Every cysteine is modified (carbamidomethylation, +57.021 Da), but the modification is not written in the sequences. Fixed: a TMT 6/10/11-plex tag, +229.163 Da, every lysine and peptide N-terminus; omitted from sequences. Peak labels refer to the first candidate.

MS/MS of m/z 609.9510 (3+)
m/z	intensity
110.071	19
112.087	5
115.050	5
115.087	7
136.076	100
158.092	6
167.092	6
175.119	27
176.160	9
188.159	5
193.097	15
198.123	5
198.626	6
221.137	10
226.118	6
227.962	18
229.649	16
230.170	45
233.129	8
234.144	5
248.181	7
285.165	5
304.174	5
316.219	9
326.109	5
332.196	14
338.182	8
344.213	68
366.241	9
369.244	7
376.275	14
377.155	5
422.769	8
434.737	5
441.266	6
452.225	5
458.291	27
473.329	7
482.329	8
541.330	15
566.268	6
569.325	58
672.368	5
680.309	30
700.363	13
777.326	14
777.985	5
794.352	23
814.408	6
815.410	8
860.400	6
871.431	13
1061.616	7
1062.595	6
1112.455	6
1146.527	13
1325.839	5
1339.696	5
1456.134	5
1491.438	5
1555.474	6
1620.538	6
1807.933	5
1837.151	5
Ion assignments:
| m/z | ion |
|---|---|
| 175.119 | y1 |
| 338.182 | y2 |
| 452.225 | y3 |
| 566.268 | y4 |
| 680.309 | y6 |
| 794.352 | y7 |
| 344.213 | b1 |
| 441.266 | b2 |
| 569.325 | b3 |
| 700.363 | b4 |
| 814.408 | b6 |
| 871.431 | b7 |
| 158.092 | y1-NH3 |
| 777.326 | y7-NH3 |
| 316.219 | a1 |
| 541.330 | a3 |
| 672.368 | a4 |
| 115.050 | int. GG |
| 198.123 | int. PQ-CO |
| 226.118 | int. PQ |
| 112.087 | Imm-R-NH3 |
| 136.076 | Imm-Y |
| 230.170 | intact tag |
Assignment: NPQMGGGYNGGNNYR
Confidence: 99%
Modifications: only the fixed ones
Elemental formula: C73[13C]4H115N24[15N]O25S
Calculated mass: 1826.8321 Da
Error: -0.5 ppm
Protein match: RNA helicase (DmRH5, Q8MZI3)
Residues: 564-578
Measured neutral mass: 1826.831 Da
Stretches of unproven order: none

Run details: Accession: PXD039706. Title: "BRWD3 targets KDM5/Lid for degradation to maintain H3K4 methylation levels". Sample: Drosophila melanogaster. The sample: material: embryos; time: 18-24 h after egg laying; extract: anti-HA immunoprecipitation; mixed conditions: BRWD3-HA IP and Oregon-R control IP, 3 replicates each. Peptides were generated by digestion with trypsin. Instrument and fragmentation method: Orbitrap Fusion, HCD.